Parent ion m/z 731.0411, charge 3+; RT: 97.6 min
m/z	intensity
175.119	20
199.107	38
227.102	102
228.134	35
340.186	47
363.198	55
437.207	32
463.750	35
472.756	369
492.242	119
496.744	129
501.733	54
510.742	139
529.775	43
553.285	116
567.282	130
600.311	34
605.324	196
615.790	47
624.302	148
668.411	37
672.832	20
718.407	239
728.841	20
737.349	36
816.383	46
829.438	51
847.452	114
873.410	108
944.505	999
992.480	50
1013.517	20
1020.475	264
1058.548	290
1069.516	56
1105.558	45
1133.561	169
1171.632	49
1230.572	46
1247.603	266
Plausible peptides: {"RKGEESEGFLNPELLETSR": "confident"}
PTMs: none
Calculated monoisotopic mass: 2190.0917 Da
Error: +4.5 ppm
Bond coverage: 12 of 18
Source protein: E3 ubiquitin-protein ligase RBBP6 (RBBP6, Q7Z6E9)
Identified fragments:
175.119 → y1
199.107 → PE-CO internal
227.102 → PE internal
228.134 → LN internal
340.186 → PEL internal
363.198 → y3
437.207 → b8++
463.750 → y8-H2O++
472.756 → y8++
492.242 → y4
501.733 → b9-H2O++
510.742 → b9++
529.775 → y9++
567.282 → b10++
600.311 → b5
605.324 → y5
615.790 → b11-NH3++
624.302 → b11++
672.832 → b12++
718.407 → y6
728.841 → b13-NH3++
737.349 → b13++
816.383 → b7
829.438 → y7-H2O
847.452 → y7
873.410 → b8
944.505 → y8
992.480 → a9
1020.475 → b9
1058.548 → y9
1105.558 → a10
1133.561 → b10
1171.632 → y10
1230.572 → b11-NH3
1247.603 → b11

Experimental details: The origin of the sample is Homo sapiens. Experimental condition: strain: HEK293T; material: cells. The proteins underwent trypsin digestion. These are HCD spectra.